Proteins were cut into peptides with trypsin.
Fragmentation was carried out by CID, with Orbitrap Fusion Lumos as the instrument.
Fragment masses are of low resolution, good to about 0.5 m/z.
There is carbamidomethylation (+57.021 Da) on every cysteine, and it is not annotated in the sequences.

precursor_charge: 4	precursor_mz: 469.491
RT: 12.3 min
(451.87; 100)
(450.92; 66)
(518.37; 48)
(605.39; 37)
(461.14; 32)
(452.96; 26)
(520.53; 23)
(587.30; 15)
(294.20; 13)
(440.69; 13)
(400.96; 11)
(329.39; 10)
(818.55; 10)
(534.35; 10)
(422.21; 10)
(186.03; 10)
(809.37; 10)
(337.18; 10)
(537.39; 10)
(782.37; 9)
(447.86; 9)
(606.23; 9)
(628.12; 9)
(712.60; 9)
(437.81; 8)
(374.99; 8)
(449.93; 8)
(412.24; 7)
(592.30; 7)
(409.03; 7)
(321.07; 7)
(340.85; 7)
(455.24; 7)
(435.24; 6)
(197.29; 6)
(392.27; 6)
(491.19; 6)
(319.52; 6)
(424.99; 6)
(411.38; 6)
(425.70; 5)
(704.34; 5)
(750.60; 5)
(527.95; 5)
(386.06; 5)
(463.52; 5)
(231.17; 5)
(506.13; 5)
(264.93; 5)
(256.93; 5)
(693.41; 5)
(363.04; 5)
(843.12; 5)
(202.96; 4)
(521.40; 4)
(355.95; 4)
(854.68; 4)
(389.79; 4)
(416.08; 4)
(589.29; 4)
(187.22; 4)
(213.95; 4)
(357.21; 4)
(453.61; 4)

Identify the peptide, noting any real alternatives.
GKTM[+15.9949]GHAGAIVSGSSGTAAAK
Certainty: 0.99

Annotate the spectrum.
186.03 [b2]; 416.08 [b4-H2O]; 461.14 [y5]; 491.19 [b5]; 518.37 [y6]; 520.53 [b11^2]; 587.30 [y7-H2O]; 592.30 [b13^2]; 605.39 [y7]; 606.23 [y7+i]; 628.12 [b6]; 809.37 [b9-H2O]

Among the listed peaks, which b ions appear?
b2, b5, b6, b11 and b13.

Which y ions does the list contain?
y5, y6 and y7.

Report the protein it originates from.
Succinate--CoA ligase [ADP-forming] subunit alpha (sucD, U1EX27), residues 246 to 266.

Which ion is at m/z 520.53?
m/z 520.53 is b11^2: the first 11 residues (GKTMGHAGAIV), charge 2+.